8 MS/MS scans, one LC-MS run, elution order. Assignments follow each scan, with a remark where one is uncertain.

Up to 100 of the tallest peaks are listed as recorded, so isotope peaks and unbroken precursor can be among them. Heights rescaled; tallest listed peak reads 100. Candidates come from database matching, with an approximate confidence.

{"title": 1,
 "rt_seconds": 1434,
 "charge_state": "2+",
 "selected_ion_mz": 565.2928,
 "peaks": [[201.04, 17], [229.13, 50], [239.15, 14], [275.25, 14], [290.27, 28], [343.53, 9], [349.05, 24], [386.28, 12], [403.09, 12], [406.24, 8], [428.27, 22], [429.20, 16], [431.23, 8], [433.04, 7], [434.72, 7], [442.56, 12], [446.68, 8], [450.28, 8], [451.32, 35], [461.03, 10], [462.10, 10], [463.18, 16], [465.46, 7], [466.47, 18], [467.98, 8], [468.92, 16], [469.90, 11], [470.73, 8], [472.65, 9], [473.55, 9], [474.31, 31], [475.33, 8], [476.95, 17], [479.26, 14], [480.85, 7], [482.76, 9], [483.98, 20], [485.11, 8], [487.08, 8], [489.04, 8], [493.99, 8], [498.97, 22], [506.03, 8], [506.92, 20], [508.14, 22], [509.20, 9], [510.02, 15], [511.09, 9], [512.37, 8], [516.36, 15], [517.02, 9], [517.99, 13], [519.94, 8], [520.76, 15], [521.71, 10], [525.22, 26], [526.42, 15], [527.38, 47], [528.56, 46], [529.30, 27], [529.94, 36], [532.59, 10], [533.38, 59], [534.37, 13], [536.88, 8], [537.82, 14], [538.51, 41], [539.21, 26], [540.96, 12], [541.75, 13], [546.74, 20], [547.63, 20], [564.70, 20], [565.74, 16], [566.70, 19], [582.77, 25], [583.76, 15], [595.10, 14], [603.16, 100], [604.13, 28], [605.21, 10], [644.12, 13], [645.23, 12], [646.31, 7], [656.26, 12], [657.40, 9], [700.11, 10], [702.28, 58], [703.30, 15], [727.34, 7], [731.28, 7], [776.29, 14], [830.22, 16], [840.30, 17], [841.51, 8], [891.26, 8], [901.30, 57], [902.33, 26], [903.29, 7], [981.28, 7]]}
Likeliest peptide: unidentified

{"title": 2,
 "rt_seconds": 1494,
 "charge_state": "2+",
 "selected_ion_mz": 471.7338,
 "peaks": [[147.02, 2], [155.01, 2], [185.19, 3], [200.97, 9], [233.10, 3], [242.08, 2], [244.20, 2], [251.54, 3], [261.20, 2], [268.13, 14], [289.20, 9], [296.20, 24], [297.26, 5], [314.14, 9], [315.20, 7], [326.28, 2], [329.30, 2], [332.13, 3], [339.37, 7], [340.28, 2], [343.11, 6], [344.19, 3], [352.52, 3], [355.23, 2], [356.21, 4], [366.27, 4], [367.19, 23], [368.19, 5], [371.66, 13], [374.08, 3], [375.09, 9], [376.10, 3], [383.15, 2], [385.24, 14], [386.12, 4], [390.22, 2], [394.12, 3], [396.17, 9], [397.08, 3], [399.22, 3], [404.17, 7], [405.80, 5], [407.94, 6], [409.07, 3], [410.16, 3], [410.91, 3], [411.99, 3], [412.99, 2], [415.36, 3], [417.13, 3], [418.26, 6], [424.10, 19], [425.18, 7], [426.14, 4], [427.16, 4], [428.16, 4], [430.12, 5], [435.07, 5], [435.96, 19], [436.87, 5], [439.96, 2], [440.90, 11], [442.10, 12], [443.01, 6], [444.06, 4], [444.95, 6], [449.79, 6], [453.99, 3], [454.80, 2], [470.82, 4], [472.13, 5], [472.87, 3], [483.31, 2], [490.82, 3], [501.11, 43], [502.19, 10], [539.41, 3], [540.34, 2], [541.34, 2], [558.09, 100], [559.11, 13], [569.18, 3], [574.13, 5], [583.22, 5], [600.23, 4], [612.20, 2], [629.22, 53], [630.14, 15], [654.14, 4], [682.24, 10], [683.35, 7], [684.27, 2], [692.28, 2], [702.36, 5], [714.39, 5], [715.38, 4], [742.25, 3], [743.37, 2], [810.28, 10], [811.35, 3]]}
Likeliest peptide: EAIAGPN[Deamidated]NR
Match probability: 90%
Other candidates: EAIAGPNN[Deamidated]R, probability 10%
These differ only in where the modification sits.
Modified residues: deamidation on N7 | Share of listed intensity explained: 53% | Bond coverage: 6 of 8
Fragment ions for the first candidate: 558.09 y5, 629.22 y6, 501.11 y4, 296.20 b3-18, 367.19 b4-18, 424.10 b5-18, 630.14 y6 isotope, 385.24 b4, 559.11 y5 isotope, 371.66 y7^2, 442.10 b5, 502.19 y4 isotope, 289.20 y2, 200.97 b2, 314.14 b3, 425.18 b5-18 isotope, 404.17 y3, 368.19 b4-18 isotope, 654.14 b7, 742.25 y7

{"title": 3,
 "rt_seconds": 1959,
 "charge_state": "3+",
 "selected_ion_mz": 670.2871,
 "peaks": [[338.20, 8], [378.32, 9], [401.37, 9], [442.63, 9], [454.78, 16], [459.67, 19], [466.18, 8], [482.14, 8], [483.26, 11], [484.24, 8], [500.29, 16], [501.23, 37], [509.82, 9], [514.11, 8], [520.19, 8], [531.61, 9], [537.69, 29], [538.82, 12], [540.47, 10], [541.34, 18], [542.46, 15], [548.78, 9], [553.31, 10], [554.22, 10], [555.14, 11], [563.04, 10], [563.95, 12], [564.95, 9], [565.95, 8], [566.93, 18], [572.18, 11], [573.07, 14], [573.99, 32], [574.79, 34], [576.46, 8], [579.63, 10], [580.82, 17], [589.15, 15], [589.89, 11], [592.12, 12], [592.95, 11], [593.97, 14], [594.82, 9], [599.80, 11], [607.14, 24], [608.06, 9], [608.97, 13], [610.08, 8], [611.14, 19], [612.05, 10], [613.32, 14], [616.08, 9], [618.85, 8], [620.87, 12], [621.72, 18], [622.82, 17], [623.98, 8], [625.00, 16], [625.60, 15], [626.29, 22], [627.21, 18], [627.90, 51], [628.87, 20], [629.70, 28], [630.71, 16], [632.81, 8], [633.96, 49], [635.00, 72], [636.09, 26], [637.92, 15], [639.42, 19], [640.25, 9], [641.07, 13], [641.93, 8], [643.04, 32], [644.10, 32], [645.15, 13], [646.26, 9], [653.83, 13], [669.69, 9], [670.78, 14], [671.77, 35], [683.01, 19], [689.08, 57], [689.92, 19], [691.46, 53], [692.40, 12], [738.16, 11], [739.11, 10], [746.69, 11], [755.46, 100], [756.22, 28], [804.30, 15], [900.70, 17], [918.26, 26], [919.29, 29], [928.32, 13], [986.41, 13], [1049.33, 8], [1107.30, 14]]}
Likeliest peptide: TNNAVQQN[Deamidated]GYNDDGNEVR
Match probability: 90%
Modified residues: deamidation on N8 | Share of listed intensity explained: 22% | Bond coverage: 6 of 17
Fragment ions: 755.46 y13^2, 689.08 y6, 691.46 y12^2, 627.90 b6, 573.99 y5, 918.26 y8, 628.87 b6 isotope, 689.92 y6 isotope, 541.34 y9^2, 928.32 b9

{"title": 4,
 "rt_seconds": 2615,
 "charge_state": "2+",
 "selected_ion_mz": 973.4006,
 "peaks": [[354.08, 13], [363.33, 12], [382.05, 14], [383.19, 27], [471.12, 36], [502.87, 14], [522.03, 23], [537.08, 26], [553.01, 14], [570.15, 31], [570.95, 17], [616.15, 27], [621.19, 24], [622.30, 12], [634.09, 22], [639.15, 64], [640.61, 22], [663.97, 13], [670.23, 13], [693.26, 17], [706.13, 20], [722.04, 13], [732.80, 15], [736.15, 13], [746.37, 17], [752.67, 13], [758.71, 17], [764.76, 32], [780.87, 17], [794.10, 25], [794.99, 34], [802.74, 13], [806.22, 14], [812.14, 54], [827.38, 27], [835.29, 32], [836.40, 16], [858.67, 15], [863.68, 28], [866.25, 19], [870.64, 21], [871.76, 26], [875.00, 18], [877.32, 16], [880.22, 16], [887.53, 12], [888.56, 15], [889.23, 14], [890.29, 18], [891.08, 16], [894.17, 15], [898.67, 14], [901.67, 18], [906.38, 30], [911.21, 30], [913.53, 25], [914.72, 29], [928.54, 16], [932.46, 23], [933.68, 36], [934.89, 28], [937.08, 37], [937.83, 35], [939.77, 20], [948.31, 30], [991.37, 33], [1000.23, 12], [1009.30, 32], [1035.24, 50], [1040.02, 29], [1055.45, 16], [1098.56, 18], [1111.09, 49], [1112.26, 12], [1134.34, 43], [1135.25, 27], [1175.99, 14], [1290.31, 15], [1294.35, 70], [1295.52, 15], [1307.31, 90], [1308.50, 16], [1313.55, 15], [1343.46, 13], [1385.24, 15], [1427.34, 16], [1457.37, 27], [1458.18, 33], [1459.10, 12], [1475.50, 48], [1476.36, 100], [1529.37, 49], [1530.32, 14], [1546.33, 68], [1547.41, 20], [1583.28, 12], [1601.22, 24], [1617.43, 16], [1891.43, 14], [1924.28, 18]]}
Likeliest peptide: QAEAAPAPVAEVC[Carbamidomethyl]SDSDND
Match probability: 98%
Modified residues: carbamidomethylation on C13 | Share of listed intensity explained: 39% | Bond coverage: 10 of 18 | Cleavage: one end was not made by the enzyme
Fragment ions: 1307.31 y12, 1294.35 b13, 1546.33 y15, 639.15 b7, 812.14 y7, 1035.24 b11, 1111.09 y10, 1475.50 y14, 1134.34 b12, 471.12 b5, 835.29 b9, 906.38 b10, 911.21 y8, 1040.02 y9, 1135.25 b12 isotope, 794.10 y7-18, 621.19 b7-18, 634.09 y6-18, 1547.41 y15 isotope, 836.40 b9 isotope, 1308.50 y12 isotope, 1617.43 y16, 1295.52 b13 isotope, 1290.31 y12-17, 894.17 y8-17, 889.23 b10-17, 382.05 b4-18, 736.15 b8, 622.30 b7-18 isotope, 1112.26 y10 isotope

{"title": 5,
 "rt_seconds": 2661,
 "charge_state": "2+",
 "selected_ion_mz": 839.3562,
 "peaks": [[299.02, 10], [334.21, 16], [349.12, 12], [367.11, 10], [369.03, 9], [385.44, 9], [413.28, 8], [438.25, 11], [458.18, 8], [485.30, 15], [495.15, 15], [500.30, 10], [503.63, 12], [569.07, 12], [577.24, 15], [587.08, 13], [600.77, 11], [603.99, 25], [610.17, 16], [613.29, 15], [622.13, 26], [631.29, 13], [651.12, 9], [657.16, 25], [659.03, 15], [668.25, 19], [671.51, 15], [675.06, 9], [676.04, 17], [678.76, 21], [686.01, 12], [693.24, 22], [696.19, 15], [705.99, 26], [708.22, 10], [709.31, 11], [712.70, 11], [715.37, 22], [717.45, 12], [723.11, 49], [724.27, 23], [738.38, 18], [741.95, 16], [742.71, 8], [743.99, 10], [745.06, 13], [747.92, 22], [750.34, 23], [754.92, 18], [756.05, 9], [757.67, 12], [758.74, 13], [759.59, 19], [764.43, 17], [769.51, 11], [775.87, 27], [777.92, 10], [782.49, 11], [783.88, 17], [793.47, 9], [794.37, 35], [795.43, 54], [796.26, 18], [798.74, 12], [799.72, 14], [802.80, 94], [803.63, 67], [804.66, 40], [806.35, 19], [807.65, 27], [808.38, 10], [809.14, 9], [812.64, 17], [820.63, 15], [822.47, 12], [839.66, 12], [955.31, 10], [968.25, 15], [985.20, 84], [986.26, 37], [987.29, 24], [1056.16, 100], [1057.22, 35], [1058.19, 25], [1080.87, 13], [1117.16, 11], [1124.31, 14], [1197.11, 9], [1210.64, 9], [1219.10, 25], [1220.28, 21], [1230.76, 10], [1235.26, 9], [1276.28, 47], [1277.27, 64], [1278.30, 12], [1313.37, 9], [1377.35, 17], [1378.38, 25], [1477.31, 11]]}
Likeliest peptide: N[Deamidated]GQTGYAFDNNGGYAK
Match probability: 70%
Other candidates: NGQ[Deamidated]TGYAFDNNGGYAK, probability 10%; none of these, probability 20%
These differ only in where the modification sits.
Fragment ions for the first candidate: 1056.16 y10, 985.20 y9, 723.11 y7, 1276.28 y12, 986.26 y9 isotope, 1057.22 y10 isotope, 622.13 b6, 603.99 b6-18, 724.27 y7 isotope, 693.24 b7, 676.04 b7-17, 1377.35 y13, 610.17 y11^2, 495.15 y5, 955.31 b9, 675.06 b7-18

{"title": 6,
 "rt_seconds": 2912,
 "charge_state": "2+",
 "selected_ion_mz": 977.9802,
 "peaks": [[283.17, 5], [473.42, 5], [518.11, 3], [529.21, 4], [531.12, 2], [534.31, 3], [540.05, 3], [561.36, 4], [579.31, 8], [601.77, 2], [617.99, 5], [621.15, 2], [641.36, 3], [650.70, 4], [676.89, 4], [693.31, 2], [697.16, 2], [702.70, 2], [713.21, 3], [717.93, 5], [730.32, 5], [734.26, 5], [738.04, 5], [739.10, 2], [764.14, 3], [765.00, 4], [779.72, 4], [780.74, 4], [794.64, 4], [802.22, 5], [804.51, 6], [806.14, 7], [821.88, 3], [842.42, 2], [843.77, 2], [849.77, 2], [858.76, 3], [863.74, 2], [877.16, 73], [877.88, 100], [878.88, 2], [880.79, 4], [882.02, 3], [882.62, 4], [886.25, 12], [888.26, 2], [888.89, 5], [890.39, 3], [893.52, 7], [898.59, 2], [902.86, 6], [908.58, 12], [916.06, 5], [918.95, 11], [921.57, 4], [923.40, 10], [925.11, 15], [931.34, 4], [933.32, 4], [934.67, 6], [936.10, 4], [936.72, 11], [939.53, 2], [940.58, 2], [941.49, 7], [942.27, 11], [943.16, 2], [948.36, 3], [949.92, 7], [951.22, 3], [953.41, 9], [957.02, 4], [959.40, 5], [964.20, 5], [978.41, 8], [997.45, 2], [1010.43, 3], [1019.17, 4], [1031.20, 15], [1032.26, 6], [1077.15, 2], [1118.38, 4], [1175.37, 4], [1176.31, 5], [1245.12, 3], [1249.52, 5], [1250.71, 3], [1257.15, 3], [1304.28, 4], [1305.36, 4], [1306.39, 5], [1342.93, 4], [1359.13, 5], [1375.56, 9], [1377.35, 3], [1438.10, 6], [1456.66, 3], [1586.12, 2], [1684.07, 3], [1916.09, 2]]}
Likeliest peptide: VTPPALAEGSPAELDQAC[Carbamidomethyl]K with an M+1 precursor
Match probability: 99%
Modified residues: carbamidomethylation on C18 | Share of listed intensity explained: 25% | Bond coverage: 6 of 18
Fragment ions: 877.88 y17^2, 918.95 y18-18^2, 923.40 b10, 1375.56 y13, 579.31 b6, 734.26 y6, 1118.38 y10, 561.36 b6-18, 621.15 y5

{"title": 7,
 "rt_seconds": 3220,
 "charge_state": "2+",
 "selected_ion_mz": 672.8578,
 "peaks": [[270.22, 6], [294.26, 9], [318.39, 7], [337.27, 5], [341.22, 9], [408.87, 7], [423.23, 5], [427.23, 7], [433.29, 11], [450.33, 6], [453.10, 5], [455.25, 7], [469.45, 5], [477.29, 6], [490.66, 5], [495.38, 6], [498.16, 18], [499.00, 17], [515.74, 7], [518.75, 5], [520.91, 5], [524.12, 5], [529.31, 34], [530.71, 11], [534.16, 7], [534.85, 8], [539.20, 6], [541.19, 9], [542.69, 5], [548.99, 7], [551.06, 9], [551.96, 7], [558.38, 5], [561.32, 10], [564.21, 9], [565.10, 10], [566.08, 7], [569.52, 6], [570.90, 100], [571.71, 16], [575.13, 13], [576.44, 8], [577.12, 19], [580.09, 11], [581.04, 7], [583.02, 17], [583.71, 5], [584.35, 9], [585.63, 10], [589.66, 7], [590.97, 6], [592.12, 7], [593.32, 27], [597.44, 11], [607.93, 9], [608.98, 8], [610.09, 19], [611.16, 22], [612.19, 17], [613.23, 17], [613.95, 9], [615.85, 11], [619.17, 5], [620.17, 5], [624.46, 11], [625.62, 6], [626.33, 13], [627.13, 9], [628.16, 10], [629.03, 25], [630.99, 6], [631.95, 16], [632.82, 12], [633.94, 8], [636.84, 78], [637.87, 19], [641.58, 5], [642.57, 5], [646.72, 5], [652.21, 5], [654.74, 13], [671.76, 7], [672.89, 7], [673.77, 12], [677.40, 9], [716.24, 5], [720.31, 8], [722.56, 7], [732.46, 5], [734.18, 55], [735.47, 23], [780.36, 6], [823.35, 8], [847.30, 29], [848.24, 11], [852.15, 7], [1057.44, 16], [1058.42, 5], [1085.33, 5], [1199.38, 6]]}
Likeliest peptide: VSTPLIGPFN[Deamidated]GNK
Match probability: 85%
Other candidates: VSTPLIGPFNGN[Deamidated]K, probability 5%
These differ only in where the modification sits.
Modified residues: deamidation on N10 | Share of listed intensity explained: 28% | Bond coverage: 4 of 12
Fragment ions for the first candidate: 570.90 y11-18^2, 734.18 y7, 529.31 y10^2, 847.30 y8, 593.32 b6-18, 611.16 b6, 498.16 b5, 1057.44 y10, 848.24 y8 isotope, 580.09 y5, 1058.42 y10 isotope, 716.24 y7-18

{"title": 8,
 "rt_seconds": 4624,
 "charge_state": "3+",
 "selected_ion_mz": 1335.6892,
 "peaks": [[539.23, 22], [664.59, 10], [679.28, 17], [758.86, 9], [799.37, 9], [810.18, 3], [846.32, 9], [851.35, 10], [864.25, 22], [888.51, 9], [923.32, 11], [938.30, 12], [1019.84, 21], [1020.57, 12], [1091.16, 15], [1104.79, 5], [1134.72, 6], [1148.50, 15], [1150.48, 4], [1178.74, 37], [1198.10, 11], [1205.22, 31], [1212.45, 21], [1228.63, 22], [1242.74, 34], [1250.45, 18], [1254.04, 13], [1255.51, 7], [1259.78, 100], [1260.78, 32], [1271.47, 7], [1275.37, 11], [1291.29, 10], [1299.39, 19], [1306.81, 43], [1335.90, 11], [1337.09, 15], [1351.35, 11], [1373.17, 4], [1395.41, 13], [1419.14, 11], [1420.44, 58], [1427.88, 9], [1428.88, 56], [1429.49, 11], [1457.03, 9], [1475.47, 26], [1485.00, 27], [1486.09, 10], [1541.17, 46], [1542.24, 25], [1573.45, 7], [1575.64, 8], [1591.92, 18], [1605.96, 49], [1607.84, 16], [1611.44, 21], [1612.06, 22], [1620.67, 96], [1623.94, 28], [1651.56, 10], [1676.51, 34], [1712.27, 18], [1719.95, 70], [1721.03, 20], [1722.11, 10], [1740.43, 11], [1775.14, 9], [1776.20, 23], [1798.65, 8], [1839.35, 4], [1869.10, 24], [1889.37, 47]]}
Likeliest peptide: LLPEIAQGTLITSNEIEGLTLHAGHFTSLTAQEQTNR with an M+1 precursor
Match probability: 90%
Modified residues: none | Share of listed intensity explained: 28% | Bond coverage: 9 of 36
Fragment ions: 1620.67 y30^2, 1719.95 y32^2, 1420.44 b27-18^2, 1889.37 y35^2, 1541.17 y28^2, 1485.00 y27^2, 1611.44 y30-18^2, 1212.45 y22^2, 1591.92 y29^2, 1429.49 b27^2, 923.32 b9, 846.32 y7

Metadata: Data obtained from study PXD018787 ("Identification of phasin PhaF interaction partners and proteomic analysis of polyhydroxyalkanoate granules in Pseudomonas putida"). The sample material stems from Pseudomonas putida KT2440. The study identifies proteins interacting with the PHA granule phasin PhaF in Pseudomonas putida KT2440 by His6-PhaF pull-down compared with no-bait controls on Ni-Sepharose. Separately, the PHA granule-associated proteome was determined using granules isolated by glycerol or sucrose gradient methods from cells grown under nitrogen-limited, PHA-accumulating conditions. The sample: strain: KT2440; material: PHA granules; medium: M63 nitrogen-limited minimal medium with 15 mM sodium octanoate; time: 24 hours; extract: glycerol gradient granule isolation. Digest: trypsin. Mass spectrometer: LTQ Orbitrap Velos. Fragmentation method: CID. MS2 resolution: low (0.5 m/z tolerance).